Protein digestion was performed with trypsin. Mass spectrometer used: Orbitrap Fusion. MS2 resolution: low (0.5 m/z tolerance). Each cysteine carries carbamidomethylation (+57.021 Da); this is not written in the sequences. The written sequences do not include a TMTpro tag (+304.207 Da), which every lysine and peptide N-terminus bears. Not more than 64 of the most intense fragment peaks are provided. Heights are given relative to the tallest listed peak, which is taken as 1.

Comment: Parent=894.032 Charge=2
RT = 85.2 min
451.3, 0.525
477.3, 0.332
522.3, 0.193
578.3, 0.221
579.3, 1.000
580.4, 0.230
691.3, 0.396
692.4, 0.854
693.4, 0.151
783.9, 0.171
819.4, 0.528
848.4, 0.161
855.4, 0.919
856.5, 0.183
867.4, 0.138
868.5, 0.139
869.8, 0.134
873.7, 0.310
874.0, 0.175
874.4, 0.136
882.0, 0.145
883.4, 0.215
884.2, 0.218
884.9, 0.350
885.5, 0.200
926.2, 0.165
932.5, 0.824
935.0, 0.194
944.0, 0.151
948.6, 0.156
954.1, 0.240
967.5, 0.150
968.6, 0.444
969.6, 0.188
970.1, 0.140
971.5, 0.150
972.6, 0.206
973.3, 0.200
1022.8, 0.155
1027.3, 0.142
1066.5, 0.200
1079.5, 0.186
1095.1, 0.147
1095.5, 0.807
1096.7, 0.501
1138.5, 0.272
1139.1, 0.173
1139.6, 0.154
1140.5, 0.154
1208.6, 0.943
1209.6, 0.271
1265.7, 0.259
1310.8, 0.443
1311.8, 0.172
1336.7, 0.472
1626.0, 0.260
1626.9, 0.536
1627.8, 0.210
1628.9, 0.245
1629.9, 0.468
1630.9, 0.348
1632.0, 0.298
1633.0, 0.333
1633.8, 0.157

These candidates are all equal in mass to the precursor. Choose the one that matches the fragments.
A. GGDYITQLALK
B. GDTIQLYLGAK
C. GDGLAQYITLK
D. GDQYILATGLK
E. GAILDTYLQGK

Pick B, GDTIQLYLGAK. Matched b and y fragment ions: 2 for A, 16 for B, 5 for C, 4 for D and 2 for E.

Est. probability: 0.99
Peak labels: y1 +K (451.3), y2 +A (522.3), y3 +G (579.3), y4 +L (692.4), y5 +Y (855.4), y6 +L (968.6), y7 +Q (1096.7), y9 +TI (1310.8), b2 +GD (477.3), b3 +T (578.3), b4 +I (691.3), b5 +Q (819.4), b6 +L (932.5), b7 +Y (1095.5), b8 +L (1208.6), b9 +G (1265.7), b10 +A (1336.7), precursor-H2O^2 (884.9), y3 isotope (580.4), y4 isotope (693.4), y5 isotope (856.5), y6 isotope (969.6), y9 isotope (1311.8)